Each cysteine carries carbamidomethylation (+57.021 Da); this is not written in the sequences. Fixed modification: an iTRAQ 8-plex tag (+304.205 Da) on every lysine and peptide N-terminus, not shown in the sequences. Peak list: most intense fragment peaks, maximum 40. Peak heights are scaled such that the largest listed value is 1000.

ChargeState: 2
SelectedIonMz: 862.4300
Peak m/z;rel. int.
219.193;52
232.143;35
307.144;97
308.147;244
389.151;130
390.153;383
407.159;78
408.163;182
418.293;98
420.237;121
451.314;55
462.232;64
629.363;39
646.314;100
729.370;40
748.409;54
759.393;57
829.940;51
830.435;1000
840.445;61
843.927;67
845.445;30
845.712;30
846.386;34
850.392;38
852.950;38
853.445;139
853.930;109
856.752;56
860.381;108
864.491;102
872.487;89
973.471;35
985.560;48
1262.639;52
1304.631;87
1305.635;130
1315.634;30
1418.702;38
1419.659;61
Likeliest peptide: DAM[+15.9949]ILPWDTEGR (fairly high)
Mass error: -5.8 ppm | Share of listed intensity explained: 46% | Bond coverage: 5 of 11 | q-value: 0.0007 | Protein match: DWNN domain-containing protein (PHATRDRAFT_46285, B7G0Q1) | Protein positions: 295-306 | Taxon: Phaeodactylum tricornutum
Fragment annotation: 232.143 is y2; 420.237 is b1; 462.232 is y4; 830.435 is precursor-CH4SO 2+; 853.445 is precursor-H2O 2+; 853.930 is precursor-NH3 2+; 860.381 is y7; 864.491 is b5; 973.471 is y8; 1262.639 is b8; 1304.631 is y11; 1305.635 is y11 isotope

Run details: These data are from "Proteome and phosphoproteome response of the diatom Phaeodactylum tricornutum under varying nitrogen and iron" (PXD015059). Sample source (organism): Phaeodactylum tricornutum. Recorded for this sample: material: cells. Digestion enzyme: trypsin. Instrument used: LTQ Orbitrap Velos.